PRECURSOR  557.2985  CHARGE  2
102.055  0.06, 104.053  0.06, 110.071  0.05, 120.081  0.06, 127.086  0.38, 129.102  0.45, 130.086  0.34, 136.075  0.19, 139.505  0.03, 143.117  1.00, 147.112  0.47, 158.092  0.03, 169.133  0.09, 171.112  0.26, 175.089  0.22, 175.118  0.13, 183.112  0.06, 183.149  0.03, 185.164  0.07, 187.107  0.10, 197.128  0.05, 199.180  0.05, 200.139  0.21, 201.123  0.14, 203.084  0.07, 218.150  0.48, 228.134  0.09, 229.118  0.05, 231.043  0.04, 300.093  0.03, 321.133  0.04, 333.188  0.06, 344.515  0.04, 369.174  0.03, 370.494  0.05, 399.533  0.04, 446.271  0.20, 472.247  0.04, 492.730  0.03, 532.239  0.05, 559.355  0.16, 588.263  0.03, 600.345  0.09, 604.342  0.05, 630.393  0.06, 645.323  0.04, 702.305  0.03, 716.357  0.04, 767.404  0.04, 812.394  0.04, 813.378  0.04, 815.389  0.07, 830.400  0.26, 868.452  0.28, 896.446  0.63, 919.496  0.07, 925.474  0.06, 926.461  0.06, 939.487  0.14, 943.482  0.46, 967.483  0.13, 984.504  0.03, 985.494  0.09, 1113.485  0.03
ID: GILNALYEAK + a sodium ion in place of a proton (+21.982 Da) (site open)
P(correct): 0.90
Ions assigned:
147.112: y1
218.150: y2
369.174: y3
532.239: y4
645.323: y5
716.357: y6
830.400: y7
943.482: y8
472.247: y8^2
171.112: b2
896.446: b8
967.483: b9
129.102: y1-H2O
130.086: y1-NH3
200.139: y2-H2O
201.123: y2-NH3
812.394: y7-H2O
813.378: y7-NH3
925.474: y8-H2O
926.461: y8-NH3
143.117: a2
868.452: a8
939.487: a9
228.134: LN internal
136.075: Imm-Y

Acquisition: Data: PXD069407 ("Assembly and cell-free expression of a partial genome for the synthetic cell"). The protein sample was treated with trypsin for digestion. The instrument in this experiment was Q Exactive.